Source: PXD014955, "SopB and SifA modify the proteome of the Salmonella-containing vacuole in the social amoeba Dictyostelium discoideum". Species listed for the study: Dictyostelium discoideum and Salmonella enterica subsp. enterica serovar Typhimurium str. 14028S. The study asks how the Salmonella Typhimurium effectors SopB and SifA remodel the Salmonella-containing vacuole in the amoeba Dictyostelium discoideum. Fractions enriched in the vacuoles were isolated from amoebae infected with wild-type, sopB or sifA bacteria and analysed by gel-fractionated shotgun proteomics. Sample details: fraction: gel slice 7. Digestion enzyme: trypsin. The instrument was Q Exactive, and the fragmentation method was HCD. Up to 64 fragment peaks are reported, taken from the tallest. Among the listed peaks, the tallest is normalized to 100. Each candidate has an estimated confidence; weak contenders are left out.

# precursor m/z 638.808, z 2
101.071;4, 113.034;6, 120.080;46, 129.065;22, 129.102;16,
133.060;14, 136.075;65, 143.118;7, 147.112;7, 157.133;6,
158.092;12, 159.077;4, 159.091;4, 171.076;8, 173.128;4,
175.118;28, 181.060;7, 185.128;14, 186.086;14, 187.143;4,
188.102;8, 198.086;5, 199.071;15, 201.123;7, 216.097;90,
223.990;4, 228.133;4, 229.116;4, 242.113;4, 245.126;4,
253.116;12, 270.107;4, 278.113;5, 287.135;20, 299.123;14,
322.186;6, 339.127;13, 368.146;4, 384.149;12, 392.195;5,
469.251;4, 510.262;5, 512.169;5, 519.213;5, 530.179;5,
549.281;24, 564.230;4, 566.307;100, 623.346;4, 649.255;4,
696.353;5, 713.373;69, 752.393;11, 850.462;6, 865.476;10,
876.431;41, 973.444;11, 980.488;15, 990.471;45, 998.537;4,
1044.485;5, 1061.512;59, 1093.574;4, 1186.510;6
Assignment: TNANYFPFFR
P(correct): 0.99
PTMs: none; Formula: C62H81N15O15; Backbone bonds with an ion: 8 of 9; Species: Dictyostelium discoideum; Observed mass: 1275.601 Da
Peaks accounted for: 120.080 F immonium; 136.075 Y immonium; 158.092 y1-NH3; 175.118 y1; 186.086 internal NA; 188.102 a2; 198.086 b2-H2O; 199.071 b2-NH3; 216.097 b2; 245.126 internal FP; 270.107 b3-NH3; 278.113 internal NY; 287.135 b3; 322.186 y2; 384.149 b4-NH3; 392.195 internal FPF; 469.251 y3; 549.281 y4-NH3; 564.230 b5; 566.307 y4; 696.353 y5-NH3; 713.373 y5; 876.431 y6; 973.444 y7-NH3; 990.471 y7; 1044.485 y8-NH3; 1061.512 y8